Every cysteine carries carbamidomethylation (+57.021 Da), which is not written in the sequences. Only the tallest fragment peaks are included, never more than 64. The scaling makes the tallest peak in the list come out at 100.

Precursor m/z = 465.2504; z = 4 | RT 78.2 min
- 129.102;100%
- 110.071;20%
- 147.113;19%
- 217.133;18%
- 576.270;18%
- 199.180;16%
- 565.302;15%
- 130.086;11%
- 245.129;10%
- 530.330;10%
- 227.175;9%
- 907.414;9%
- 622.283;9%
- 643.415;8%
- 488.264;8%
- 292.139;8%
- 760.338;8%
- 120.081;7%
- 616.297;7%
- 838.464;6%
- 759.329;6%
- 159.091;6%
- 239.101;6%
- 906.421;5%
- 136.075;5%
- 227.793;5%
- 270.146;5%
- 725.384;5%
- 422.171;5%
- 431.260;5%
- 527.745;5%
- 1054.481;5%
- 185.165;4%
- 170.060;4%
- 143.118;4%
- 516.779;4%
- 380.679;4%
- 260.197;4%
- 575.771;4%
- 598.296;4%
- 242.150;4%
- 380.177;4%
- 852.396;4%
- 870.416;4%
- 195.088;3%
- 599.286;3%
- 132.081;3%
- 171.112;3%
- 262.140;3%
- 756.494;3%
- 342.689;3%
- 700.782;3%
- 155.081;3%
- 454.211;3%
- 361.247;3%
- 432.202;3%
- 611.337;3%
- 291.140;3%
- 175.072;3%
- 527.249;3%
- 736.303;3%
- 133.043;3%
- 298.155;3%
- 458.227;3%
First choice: WKEATIPGHLNSYTIK
Certainty: almost certain
Not ruled out: none found
Mods: none; Elemental formula: C86H132N22O24; Precursor error: -3.2 ppm; Backbone bonds with an ion: 10 of 15; Species: Mus musculus; Measured neutral mass: 1856.972 Da; Residues the ladder does not order: W1-T5, S12-Y13
Annotation:
- 129.102;100% y1-H2O
- 110.071;20% imm(H)
- 147.113;19% y1
- 217.133;18% unassigned
- 576.270;18% unassigned
- 199.180;16% unassigned
- 565.302;15% y10(2+)
- 130.086;11% y1-NH3
- 245.129;10% unassigned
- 530.330;10% unassigned
- 227.175;9% unassigned
- 907.414;9% unassigned
- 622.283;9% unassigned
- 643.415;8% unassigned
- 488.264;8% y8(2+)
- 292.139;8% int. PGH
- 760.338;8% unassigned
- 120.081;7% unassigned
- 616.297;7% b5
- 838.464;6% y7
- 759.329;6% unassigned
- 159.091;6% imm(W)
- 239.101;6% unassigned
- 906.421;5% unassigned
- 136.075;5% imm(Y)
- 227.793;5% unassigned
- 270.146;5% unassigned
- 725.384;5% y6
- 422.171;5% unassigned
- 431.260;5% unassigned
- 527.745;5% unassigned
- 1054.481;5% unassigned
- 185.165;4% unassigned
- 170.060;4% unassigned
- 143.118;4% unassigned
- 516.779;4% y9(2+)
- 380.679;4% unassigned
- 260.197;4% y2
- 575.771;4% unassigned
- 598.296;4% b5-H2O
- 242.150;4% unassigned
- 380.177;4% unassigned
- 852.396;4% unassigned
- 870.416;4% unassigned
- 195.088;3% unassigned
- 599.286;3% b5-NH3
- 132.081;3% unassigned
- 171.112;3% unassigned
- 262.140;3% unassigned
- 756.494;3% unassigned
- 342.689;3% unassigned
- 700.782;3% unassigned
- 155.081;3% unassigned
- 454.211;3% unassigned
- 361.247;3% y3
- 432.202;3% unassigned
- 611.337;3% y5
- 291.140;3% unassigned
- 175.072;3% unassigned
- 527.249;3% unassigned
- 736.303;3% unassigned
- 133.043;3% unassigned
- 298.155;3% b2-NH3
- 458.227;3% unassigned

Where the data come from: Derived from Mus musculus. Digest: trypsin. Run on Orbitrap Exploris 480, fragmented with HCD.